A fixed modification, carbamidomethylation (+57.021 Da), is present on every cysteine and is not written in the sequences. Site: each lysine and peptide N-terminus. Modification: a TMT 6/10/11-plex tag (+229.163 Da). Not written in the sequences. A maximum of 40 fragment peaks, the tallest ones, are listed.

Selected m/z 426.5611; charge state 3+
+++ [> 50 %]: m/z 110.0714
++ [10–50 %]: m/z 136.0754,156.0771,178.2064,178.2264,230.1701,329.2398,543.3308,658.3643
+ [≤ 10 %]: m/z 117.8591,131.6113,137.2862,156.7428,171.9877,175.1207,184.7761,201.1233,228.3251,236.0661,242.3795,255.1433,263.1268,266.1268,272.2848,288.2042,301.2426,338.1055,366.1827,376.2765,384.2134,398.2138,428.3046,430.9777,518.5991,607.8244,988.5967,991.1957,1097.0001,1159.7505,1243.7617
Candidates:
1) VVDDHVEVH - firm, 99%
Formula: C53[13C]4H89N14[15N]O18 | Calculated mass: 1276.6615 Da | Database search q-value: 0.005 | Protein: Heat shock protein beta-6 (Hspb6, Q5EBG6) | Taxon: Mus musculus | Observed mass: 1276.661 Da | Order not fixed by the main ion series: V6-E7
Peak labels: 110.0714 immonium H, 156.0771 y1, 658.3643 b4, 230.1701 intact tag, 329.2398 b1, 543.3308 b3, 301.2426 a1, 428.3046 b2, 255.1433 y2, 398.2138 b5 2+, 366.1827 y3-H2O

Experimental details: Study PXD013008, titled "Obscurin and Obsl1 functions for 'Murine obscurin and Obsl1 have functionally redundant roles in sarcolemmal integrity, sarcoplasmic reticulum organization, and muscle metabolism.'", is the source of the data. The analysed material came from Mus musculus. The sample: run type: fraction series; material: tibialis anterior muscle. The protease here was trypsin. The fragmentation method was HCD, and the measurements were made on LTQ Orbitrap Elite.